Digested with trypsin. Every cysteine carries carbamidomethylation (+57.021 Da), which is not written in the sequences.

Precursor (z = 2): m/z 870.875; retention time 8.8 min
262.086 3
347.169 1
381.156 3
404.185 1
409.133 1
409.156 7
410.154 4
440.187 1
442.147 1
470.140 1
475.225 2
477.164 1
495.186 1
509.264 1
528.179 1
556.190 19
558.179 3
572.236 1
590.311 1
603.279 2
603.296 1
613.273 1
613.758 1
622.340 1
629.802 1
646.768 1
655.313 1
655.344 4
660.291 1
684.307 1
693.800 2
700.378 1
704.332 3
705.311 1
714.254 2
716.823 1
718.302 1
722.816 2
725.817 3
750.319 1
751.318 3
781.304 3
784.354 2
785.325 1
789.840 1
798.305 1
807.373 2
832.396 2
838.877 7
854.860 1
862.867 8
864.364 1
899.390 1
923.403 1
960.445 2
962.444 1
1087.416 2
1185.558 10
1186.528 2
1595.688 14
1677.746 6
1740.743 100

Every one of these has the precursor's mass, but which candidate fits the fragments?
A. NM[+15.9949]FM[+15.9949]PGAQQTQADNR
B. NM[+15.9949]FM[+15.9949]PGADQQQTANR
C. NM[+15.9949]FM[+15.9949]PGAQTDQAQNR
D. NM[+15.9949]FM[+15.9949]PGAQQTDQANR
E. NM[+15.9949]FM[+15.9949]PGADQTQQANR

A, which is NM[+15.9949]FM[+15.9949]PGAQQTQADNR. Matching the b and y ions to the spectrum gives 11 for A, 6 for B, 7 for C, 9 for D and 6 for E.

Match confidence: 0.99
Identified fragments:
- 262.09: b2
- 381.16: a3
- 404.19: y3
- 409.16: b3
- 442.15: internal M[+15.9949]FM[+15.9949]
- 475.23: y4
- 556.19: b4
- 603.28: y5
- 704.33: y6
- 781.30: b7
- 832.40: y7
- 838.88: p-CH4SO^2
- 960.45: y8
- 1185.56: y11
- 1740.74: p